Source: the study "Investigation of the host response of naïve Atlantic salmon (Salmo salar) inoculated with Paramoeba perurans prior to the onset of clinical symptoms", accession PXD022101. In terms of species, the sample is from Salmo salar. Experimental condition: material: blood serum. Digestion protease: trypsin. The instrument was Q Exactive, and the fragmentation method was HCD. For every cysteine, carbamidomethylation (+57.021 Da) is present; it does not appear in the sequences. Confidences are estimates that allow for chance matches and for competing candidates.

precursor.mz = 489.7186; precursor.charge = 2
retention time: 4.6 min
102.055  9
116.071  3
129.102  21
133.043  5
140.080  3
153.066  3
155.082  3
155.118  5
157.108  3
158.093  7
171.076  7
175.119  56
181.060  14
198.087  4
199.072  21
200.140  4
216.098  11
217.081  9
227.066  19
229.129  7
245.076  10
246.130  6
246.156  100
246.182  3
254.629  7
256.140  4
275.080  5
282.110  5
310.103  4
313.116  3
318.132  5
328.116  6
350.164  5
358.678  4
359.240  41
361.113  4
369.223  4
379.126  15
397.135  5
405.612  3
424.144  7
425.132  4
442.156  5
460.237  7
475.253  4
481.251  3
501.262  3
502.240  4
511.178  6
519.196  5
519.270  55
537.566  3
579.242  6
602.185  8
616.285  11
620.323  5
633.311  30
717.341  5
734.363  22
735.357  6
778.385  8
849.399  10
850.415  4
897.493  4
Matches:
1. EDTNCLAR: 0.99
Modifications: only the fixed ones
Chemical formula: C37H63N13O16S
Monoisotopic mass: 977.4236 Da
Explained intensity: 66%
Backbone bonds with an ion: 6 of 7
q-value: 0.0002
From protein: ferroxidase (cp, A0A1S3KL83)
Location: 173-180
Taxon: Salmo salar
Neutral mass: 977.423 Da
Order not shown by the fragments: E1-D2
Assignments:
y1 +R 175.119
y2 +A 246.156
y3 +L 359.240
y4 +C 519.270
y5 +N 633.311
y6 +T 734.363
b2 +ED 245.076
y1-H2O 157.108
y1-NH3 158.093
y2-NH3 229.129
y4-H2O 501.262
y4-NH3 502.240
y5-NH3 616.285
y6-NH3 717.341
y6-H2O++ 358.678
b2-H2O 227.066
b3-H2O 328.116
b4-H2O 442.156
b5-H2O 602.185
a1 102.055
a2 217.081
a3 318.132
internal TN-H2O 198.087
internal TN 216.098
internal NC 275.080
Imm-C(cam) 133.043